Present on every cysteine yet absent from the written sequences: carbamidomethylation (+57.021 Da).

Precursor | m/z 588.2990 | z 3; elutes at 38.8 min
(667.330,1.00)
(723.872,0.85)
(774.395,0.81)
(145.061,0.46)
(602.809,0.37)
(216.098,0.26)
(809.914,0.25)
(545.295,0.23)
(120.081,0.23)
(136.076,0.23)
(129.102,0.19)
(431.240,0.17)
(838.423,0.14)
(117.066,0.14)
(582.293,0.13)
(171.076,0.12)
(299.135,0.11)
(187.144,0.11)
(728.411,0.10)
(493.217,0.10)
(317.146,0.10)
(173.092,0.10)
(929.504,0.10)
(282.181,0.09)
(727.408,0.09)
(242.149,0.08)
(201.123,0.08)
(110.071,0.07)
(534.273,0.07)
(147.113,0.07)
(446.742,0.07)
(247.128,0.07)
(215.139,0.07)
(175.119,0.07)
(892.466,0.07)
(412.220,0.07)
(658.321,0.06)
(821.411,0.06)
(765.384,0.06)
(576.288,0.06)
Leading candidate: SGATLEDLDRLVACSR
Match confidence: 99%
Mods: only the fixed ones; Elemental formula: C71H123N23O27S; Calculated monoisotopic mass: 1761.8679 Da; Bonds covered: 10 of 15; Precursor neutral mass: 1761.875 Da; Order not shown by the fragments: L8-D9, R10-V12, A13-S15
Identified fragments: 175.119 (y1), 493.217 (y4), 431.240 (y7^2), 545.295 (y9^2), 602.809 (y10^2), 667.330 (y11^2), 723.872 (y12^2), 774.395 (y13^2), 809.914 (y14^2), 838.423 (y15^2), 145.061 (b2), 216.098 (b3), 317.146 (b4), 658.321 (y11-H2O^2), 765.384 (y13-H2O^2), 299.135 (b4-H2O), 412.220 (b5-H2O), 117.066 (a2), 582.293 (precursor-H2O^3), 173.092 (internal AT), 187.144 (internal TL-CO), 215.139 (internal TL)

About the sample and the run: Sample from Homo sapiens. Fragmentation mode: HCD.